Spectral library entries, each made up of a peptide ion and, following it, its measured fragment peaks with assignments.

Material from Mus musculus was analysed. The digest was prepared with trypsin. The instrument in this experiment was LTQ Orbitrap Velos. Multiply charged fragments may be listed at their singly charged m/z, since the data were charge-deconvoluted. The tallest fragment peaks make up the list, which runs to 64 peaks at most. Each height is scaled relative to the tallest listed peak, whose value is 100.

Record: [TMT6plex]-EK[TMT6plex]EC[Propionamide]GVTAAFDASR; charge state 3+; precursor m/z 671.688
[120.0809,2] F immonium
[175.1194,3] y1
[230.1709,3] cleaved tag
[245.1237,1] y2-NH3
[333.1888,9] y3
[423.2617,1] b3 2+
[457.2519,1]
[589.8290,1]
[674.3691,3] b8 2+
[737.3530,1] y7
[783.4264,1] b10 2+
[838.4044,4] y8
[876.4706,1]
[892.4490,1]
[919.9717,2] b13 2+
[921.4488,1]
[994.4873,1] y10
[1147.6534,1] a6
[1175.6532,2] b6
[1276.7030,2] b7
[1418.7727,3] b9
[1680.8669,10] b11
[1855.9238,23]
[1995.0338,2]
[2013.0500,100] parent
How sure: very high, 99%